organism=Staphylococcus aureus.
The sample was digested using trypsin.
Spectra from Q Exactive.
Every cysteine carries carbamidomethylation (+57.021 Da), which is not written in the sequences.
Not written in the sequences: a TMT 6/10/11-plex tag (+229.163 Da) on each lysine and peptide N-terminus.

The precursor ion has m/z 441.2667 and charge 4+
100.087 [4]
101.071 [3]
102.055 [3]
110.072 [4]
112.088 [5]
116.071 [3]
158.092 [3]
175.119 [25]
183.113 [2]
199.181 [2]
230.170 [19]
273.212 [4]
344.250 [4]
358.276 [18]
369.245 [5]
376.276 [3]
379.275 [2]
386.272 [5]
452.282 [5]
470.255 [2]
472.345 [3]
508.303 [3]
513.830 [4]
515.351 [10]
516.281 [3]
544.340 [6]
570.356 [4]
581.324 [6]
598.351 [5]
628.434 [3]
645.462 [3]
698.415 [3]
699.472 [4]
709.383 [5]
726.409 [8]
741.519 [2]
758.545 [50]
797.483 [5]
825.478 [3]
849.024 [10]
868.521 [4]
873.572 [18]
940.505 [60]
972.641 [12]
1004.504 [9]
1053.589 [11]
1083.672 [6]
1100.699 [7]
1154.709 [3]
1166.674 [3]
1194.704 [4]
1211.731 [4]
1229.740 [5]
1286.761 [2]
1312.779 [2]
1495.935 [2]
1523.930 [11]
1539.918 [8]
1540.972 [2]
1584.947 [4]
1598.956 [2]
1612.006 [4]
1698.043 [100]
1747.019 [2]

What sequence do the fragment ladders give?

Neutral precursor mass: 1761.038 Da, from m/z 441.2667 at charge 4+.

The y ions, taken from the C-terminus, build up from water plus a proton (19.018):
y1 175.119: +156.101 = R
y3 645.462: +470.343 = a gap consistent with K(+229.16) + L/I
y4 758.545: +113.083 = L/I
y5 873.572: +115.027 = D
y6 972.641: +99.069 = V
y7 1100.699: +128.058 = Q
y8 1229.740: +129.041 = E
MH+ exceeds the last y ion by 532.30, corresponding to a gap consistent with M(+15.99) + R, after taking off the terminal +229.16

With a proton (1.007) as the starting point, the b ladder from the N-terminus reads:
b1 386.272: +385.265 = R with the terminal +229.16
b? 1004.504: +618.232 = an unresolved gap

From b 386.272, y 1229.740 and the neutral mass: 147.04 = M(+15.99)

Together the steps give RM(ox)EQVDL[gap 470.343]R, with each open stretch written as its mass. Leu and Ile weigh the same, so both are written L.

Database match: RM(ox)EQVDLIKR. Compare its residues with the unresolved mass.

- IK(tmt): calculated 470.342, observed 470.343
The whole peptide comes to 1761.034 Da, against 1761.038 measured.

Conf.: 0.99
Marked peaks: {"101.07": "immonium Q", "102.06": "immonium E", "112.09": "immonium R-NH3", "158.09": "y1-NH3", "175.12": "y1", "230.17": "cleaved tag", "358.28": "a1", "386.27": "b1", "515.35": "y2-NH3", "516.28": "b2-NH3", "598.35": "b3-CH4SO", "628.43": "y3-NH3", "645.46": "y3", "726.41": "b4-CH4SO", "741.52": "y4-NH3", "758.55": "y4", "825.48": "b5-CH4SO", "873.57": "y5", "940.51": "b6-CH4SO", "972.64": "y6", "1004.50": "b6", "1053.59": "b7-CH4SO", "1083.67": "y7-NH3", "1100.70": "y7", "1166.67": "b8-CH4SO", "1211.73": "y8-H2O", "1229.74": "y8", "1312.78": "y9-CH4SO", "1523.93": "b9-CH4SO"}